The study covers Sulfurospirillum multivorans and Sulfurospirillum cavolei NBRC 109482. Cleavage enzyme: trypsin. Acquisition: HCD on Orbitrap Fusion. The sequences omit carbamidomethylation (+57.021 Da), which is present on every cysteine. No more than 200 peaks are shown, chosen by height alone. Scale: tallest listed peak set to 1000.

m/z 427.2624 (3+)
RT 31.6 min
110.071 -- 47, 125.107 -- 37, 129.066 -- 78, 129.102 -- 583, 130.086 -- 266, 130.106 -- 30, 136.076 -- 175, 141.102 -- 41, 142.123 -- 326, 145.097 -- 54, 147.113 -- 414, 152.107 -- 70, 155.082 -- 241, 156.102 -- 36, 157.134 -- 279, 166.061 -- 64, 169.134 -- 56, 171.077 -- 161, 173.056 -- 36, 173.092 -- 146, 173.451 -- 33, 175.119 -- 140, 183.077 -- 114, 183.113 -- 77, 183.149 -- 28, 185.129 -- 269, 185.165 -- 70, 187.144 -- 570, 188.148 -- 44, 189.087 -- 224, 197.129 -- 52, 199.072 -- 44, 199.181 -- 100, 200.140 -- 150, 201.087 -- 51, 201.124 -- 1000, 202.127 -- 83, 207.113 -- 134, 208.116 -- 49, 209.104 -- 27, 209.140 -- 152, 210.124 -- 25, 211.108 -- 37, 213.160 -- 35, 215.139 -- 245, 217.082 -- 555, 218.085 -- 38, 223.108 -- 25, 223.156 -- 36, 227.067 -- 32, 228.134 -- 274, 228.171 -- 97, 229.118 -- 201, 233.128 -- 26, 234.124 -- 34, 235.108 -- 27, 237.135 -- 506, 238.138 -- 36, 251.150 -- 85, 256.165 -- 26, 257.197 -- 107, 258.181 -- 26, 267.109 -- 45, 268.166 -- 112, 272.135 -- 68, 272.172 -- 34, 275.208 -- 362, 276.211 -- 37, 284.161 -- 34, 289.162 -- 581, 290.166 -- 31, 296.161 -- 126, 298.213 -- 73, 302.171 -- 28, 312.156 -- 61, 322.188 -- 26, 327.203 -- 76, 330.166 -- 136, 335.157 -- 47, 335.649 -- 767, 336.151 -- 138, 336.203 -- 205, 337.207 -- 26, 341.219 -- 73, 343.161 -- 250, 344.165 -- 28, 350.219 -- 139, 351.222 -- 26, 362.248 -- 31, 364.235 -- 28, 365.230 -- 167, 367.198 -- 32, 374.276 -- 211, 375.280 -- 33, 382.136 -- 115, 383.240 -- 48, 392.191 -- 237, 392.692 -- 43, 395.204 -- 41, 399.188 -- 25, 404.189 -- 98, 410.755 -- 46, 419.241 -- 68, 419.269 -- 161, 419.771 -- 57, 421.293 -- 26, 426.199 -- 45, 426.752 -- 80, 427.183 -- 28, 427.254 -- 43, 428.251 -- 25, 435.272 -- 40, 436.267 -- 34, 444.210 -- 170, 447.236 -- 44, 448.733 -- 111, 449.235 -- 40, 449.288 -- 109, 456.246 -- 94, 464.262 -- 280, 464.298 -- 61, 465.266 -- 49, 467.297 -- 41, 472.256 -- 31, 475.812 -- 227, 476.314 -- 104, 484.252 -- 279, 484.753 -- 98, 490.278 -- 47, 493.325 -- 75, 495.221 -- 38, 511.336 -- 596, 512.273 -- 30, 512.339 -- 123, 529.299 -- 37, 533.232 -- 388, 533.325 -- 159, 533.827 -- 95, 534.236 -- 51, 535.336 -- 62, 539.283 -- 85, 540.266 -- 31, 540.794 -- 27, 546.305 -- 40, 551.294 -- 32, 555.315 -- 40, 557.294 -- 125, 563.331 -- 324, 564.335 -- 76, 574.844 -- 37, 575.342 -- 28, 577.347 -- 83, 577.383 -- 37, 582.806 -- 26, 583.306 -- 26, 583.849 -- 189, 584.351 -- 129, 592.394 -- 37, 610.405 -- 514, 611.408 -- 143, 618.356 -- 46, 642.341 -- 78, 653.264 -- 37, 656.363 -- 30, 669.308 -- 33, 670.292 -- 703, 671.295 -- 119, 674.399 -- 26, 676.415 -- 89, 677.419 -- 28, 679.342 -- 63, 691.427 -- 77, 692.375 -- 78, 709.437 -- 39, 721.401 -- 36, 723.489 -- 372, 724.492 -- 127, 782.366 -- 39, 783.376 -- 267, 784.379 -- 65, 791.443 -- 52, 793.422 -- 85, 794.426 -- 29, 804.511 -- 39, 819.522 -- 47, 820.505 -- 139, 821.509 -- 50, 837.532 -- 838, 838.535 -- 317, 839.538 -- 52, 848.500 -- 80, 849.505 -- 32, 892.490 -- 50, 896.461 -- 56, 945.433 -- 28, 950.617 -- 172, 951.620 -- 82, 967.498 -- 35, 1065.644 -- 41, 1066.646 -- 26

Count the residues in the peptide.
It contains 11 residues.

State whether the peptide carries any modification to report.
No, there is none to report.

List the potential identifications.
ITDINLVHVKK
Conf.: firm, 99%

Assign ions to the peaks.
imm(H) 110.071
y1-18 129.102
y1-17 130.086
y1-18 13C 130.106
y1 147.113
a2 187.144
a2 13C 188.148
b2-18 197.129
b2 215.139
y2-18 257.197
y2-17 258.181
y2 275.208
y2 13C 276.211
a3 302.171
b3-18 312.156
int. NLV 327.203
b3 330.166
int. VHV 336.203
int. VHV 13C 337.207
int. INL 341.219
int. DIN 343.161
int. DIN 13C 344.165
int. LVH 350.219
int. LVH 13C 351.222
y6^2 362.248
int. HVK 365.230
y3 374.276
y3 13C 375.280
y7-17^2 410.755
y7^2 419.269
y7^2 13C 419.771
int. TDIN 444.210
int. LVHV 449.288
int. DINL 456.246
int. NLVH 464.262
int. VHVK 464.298
int. NLVH 13C 465.266
y8-17^2 467.297
y8^2 475.812
y8^2 13C 476.314
y4-18 493.325
y4 511.336
y4 13C 512.339
a5 529.299
y9^2 533.325
y9^2 13C 533.827
b5-18 539.283
b5-17 540.266
b5 557.294
y10-18^2 574.844
y10-18^2 13C 575.342
y10^2 583.849
y10^2 13C 584.351
y5 610.405
y5 13C 611.408
y6 723.489
y6 13C 724.492
y7-17 820.505
y7-17 13C 821.509
y7 837.532
y7 13C 838.535
y7 13C2 839.538
y8 950.617
y8 13C 951.620
y9 1065.644
y9 13C 1066.646

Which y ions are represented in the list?
y1, y2, y3, y4, y5, y6, y7, y8, y9 and y10.

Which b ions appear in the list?
b2, b3 and b5.

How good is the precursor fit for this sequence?
Calculation gives m/z 427.2626, hence an error of -0.5 ppm.

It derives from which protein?
Carbonic anhydrase (cynT, A0AA86AN79, Sulfurospirillum multivorans), residues 117 to 127.